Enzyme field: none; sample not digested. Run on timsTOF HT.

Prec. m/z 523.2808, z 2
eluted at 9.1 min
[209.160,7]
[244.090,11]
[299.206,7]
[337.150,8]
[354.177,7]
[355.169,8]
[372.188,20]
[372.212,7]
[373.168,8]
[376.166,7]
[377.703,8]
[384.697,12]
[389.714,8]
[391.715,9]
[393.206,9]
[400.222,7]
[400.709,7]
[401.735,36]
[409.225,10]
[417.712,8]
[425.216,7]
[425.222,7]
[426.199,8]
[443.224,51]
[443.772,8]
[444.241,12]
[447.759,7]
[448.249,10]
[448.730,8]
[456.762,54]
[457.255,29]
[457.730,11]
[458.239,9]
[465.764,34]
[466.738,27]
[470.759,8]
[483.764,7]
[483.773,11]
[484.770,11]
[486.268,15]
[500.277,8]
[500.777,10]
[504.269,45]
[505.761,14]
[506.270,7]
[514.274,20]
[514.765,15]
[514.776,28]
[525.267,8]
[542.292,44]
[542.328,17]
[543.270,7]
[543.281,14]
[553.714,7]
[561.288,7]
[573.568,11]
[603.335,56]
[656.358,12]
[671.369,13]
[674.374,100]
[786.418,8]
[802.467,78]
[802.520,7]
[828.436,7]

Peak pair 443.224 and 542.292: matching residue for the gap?
The observed gap, 99.068, agrees with the residue mass of valine (V), 99.068.

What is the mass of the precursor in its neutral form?
Neutral mass: 1044.547 Da; formula: (m/z − 1.00728) × 2.

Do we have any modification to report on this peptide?
No.

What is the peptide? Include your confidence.
DQKAVKDEL
Confidence: very high

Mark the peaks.
244.090 b2
299.206 int KAV
354.177 b3-H2O
372.188 b3
373.168 int KDE
376.166 y3
384.697 b7-NH3++
393.206 b7++
401.735 y7++
425.216 b4-H2O
426.199 b4-NH3
443.224 b4
448.730 b8-H2O++
456.762 y8-H2O++
457.255 y8-NH3++
457.730 b8++
465.764 y8++
504.269 y4
514.274 parent-H2O++
514.765 parent-NH3++
525.267 b5-NH3
542.292 b5
603.335 y5
656.358 y6-H2O
674.374 y6
802.467 y7

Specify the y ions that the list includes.
y3, y4, y5, y6, y7 and y8.

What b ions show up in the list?
b2, b3, b4, b5, b7 and b8.

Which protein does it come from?
Protein disulfide-isomerase (P4hb, P09103), residues 501 to 509.

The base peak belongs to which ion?
The peak at m/z 674.374 is y6: the last 6 residues (AVKDEL), charge 1+.